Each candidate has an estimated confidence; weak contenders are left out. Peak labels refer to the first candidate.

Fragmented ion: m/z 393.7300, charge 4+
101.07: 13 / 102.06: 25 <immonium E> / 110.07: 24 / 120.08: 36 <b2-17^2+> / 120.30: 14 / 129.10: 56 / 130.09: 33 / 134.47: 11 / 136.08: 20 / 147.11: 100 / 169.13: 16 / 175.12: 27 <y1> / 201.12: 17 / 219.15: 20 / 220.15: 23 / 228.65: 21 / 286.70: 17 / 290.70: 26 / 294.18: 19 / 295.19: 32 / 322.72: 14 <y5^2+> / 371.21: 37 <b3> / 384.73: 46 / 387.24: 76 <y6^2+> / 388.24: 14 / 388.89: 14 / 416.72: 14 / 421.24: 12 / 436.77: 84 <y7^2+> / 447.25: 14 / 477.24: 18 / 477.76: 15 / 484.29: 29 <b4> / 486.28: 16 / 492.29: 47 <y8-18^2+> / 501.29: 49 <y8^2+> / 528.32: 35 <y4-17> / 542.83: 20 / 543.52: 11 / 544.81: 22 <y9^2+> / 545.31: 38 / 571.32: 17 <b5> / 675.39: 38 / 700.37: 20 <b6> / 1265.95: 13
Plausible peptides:
1. VRDLSEVEVTRLR (0.99)
Mods: none
Molecular formula: C66H118N22O22
Error: +7.5 ppm
Cleavages seen: 7 of 12
Species: Acididesulfobacillus acetoxydans
Neutral mass: 1570.891 Da

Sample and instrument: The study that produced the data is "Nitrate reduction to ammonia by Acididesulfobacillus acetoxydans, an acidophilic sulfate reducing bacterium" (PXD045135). Material from Acididesulfobacillus acetoxydans was analysed. The sample: strain: DSM 29876; material: cells; medium: anoxic basal medium with glycerol and yeast extract; time: mid-exponential phase; treatment: sulfate as electron acceptor (20 mM sulfate). Digestion of the proteins employed trypsin. Instrument: Orbitrap Exploris 480, HCD.